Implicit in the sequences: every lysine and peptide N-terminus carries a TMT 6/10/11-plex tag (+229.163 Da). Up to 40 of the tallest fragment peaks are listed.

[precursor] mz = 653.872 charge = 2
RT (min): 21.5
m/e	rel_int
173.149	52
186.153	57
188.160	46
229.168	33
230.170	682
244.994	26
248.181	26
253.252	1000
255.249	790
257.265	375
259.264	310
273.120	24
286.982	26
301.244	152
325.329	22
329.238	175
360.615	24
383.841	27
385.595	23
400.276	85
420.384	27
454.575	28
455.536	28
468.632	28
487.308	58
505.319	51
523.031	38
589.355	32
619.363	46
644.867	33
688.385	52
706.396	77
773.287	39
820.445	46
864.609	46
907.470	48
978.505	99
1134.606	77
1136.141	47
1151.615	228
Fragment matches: 230.170: tag ion, 301.244: a1, 329.238: b1, 400.276: b2, 487.308: b3, 505.319: y2, 619.363: y3, 644.867: parent-H2O 2+, 688.385: b5, 706.396: y4, 820.445: y5, 907.470: y6, 978.505: y7
Peptide candidates:
1. VASNSNKE | 99%
Formula: C49[13C]8H97N13[15N]2O19
Calculated monoisotopic mass: 1305.7294 Da
Intensity explained: 32%
Bond coverage: 6 of 7
Protein match: Soyasaponin III rhamnosyltransferase (KIW84_015765, A0A9D5H1C9)
Position in protein: 474-481
Organism: Pisum sativum
Measured neutral mass: 1305.729 Da

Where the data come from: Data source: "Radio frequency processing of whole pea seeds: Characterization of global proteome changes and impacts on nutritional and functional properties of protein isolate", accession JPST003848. This sample is of Lathyrus oleraceus subsp. oleraceus origin. The proteins underwent trypsin digestion. Measured on Q Exactive.